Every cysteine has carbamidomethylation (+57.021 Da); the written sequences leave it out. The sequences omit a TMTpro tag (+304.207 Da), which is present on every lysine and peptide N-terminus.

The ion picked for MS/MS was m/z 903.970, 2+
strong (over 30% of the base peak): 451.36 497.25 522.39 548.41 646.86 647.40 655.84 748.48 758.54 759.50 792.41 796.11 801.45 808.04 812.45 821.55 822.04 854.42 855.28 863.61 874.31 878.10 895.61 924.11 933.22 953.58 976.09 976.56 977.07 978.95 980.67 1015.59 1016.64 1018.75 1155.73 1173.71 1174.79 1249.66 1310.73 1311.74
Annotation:
mz,ion
497.25,y4
792.41,y7
801.45,b6
1015.59,b8
1173.71,b10
1249.66,y12
1310.73,b11
Potential peptides:
  GPVSVGVDASHPSFF (confidence 0.60)
  none of these (confidence 0.40)

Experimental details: organism=Macaca mulatta. Seminal fluid proteins digested on S-Trap micro with trypsin, labelled with TMTpro 18-plex in two plexes with pooled references; 2D reversed-phase fractionation (20 fractions), 140-min LC, Orbitrap Fusion SPS-MS3. Conditions of this sample: run type: fraction series; material: seminal fluid; mixed conditions: pre-THC, moderate THC, heavy THC and post-discontinuation samples plus pooled reference. The proteins underwent trypsin digestion. For these measurements the instrument was Orbitrap Fusion. Fragments were measured at unit resolution, so match them within 0.5 m/z.